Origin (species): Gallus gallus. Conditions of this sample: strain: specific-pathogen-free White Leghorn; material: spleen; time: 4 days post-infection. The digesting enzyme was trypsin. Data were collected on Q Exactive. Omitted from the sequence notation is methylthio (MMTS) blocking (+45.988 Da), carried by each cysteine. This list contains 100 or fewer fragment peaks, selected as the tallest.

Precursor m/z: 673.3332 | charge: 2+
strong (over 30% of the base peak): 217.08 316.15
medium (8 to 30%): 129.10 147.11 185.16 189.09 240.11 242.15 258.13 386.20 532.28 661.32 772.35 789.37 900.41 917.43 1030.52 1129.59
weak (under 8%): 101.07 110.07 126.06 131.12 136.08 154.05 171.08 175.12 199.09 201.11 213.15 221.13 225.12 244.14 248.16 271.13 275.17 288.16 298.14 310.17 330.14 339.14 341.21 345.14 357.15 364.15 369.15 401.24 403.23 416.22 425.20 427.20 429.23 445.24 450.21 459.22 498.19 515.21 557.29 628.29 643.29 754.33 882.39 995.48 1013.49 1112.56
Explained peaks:
147.11,y1+
189.09,a2+
217.08,b2+
242.15,int. LQ
275.17,y2+
288.16,a3+
298.14,b3-H2O+
316.15,b3+
401.24,a4+
403.23,y3+
429.23,b4+
450.21,y7-H2O++
459.22,y7++
515.21,int. QQEE
532.28,y4+
557.29,b5+
661.32,y5+
772.35,y6-NH3+
789.37,y6+
900.41,y7-NH3+
917.43,y7+
1013.49,y8-NH3+
1030.52,y8+
1112.56,y9-NH3+
1129.59,y9+
Rank 1: SEVLQQEEQQK
Reliability: 99%
Alternative assignments: none
PTMs: none | Formula: C55H92N16O23 | Precursor mass error: -0.2 ppm | Matched intensity: 71% | Bond coverage: 9 of 10 | Order not shown by the fragments: S1-E2